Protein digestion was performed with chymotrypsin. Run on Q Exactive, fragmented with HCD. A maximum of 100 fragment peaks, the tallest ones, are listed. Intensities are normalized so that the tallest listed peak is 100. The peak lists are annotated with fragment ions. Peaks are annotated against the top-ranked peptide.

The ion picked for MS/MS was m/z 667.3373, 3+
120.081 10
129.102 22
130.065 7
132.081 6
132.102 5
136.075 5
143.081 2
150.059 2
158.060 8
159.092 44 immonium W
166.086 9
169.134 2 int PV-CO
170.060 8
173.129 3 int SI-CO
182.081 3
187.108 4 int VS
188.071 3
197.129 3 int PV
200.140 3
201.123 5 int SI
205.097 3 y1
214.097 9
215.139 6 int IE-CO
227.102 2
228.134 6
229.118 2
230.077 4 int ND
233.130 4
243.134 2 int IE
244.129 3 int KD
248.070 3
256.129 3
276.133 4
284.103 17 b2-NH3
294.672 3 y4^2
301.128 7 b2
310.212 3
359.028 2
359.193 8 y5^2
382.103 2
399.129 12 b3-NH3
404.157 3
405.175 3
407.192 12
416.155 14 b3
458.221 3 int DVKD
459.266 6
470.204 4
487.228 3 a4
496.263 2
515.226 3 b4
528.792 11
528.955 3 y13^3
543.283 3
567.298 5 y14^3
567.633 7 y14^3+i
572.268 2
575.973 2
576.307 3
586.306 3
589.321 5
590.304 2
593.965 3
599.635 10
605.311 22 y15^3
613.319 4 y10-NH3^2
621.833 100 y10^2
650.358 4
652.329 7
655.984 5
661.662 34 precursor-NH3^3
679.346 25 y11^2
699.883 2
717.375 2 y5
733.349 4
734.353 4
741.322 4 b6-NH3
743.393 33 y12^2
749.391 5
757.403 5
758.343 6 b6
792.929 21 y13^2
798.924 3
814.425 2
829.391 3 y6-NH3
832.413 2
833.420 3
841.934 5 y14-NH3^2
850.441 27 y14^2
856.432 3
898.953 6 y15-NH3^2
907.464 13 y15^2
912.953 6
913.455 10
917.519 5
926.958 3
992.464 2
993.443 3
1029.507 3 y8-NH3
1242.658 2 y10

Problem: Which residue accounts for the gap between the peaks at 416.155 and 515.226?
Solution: The residue mass of valine (V) is 99.068, which matches the gap of 99.071.

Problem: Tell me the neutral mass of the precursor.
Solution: 1998.990 Da, which is the difference m/z − 1.00728 multiplied by 3.

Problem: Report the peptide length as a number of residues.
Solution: Number of residues: 16.

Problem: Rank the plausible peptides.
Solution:
* WNDVKDPVSIEERARW | 99%